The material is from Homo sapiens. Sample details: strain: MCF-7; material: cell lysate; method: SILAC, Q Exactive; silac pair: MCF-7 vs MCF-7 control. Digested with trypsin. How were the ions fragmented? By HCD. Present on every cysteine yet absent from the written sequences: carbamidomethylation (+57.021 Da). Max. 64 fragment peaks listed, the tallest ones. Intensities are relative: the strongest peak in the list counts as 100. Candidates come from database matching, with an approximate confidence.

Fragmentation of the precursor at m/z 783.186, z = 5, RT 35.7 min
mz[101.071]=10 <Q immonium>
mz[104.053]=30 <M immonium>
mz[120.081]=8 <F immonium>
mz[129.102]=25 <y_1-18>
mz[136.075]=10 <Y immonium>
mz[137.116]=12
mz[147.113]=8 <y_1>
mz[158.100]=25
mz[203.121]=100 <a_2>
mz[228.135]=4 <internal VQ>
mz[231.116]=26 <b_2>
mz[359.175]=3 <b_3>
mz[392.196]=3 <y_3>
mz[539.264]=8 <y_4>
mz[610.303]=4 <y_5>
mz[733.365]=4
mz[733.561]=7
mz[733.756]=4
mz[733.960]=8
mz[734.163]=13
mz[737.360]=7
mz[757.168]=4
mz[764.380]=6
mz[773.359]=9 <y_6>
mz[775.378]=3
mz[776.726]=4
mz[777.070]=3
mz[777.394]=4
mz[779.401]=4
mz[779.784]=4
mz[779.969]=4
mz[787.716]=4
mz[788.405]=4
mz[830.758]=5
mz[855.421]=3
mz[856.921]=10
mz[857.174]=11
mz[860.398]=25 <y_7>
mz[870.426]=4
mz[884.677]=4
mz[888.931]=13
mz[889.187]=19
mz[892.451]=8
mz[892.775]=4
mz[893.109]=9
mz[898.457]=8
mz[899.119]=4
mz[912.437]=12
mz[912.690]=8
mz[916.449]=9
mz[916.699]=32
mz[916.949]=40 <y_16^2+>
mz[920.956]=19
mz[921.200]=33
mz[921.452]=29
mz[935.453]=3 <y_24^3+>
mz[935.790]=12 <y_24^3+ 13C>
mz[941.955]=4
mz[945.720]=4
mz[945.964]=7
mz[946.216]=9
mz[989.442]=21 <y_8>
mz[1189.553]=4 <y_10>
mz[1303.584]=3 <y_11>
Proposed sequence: MVQEAEKYKAEDEKQRDKVSSKNSLESYAFNMK via the M+1 peak - probable
Modifications: none; Elemental formula: C167H268N46O58S2; Theoretical neutral mass: 3909.8877 Da; Bonds covered: 13 of 32; Protein match: Heat shock cognate 71 kDa protein (HSPA8, P11142); Position in protein: 518-550; Taxon: Homo sapiens; Residues the ladder does not order: M1-V2, E4-K9, A10-D17, K18-K22, S24-L25, N31-M32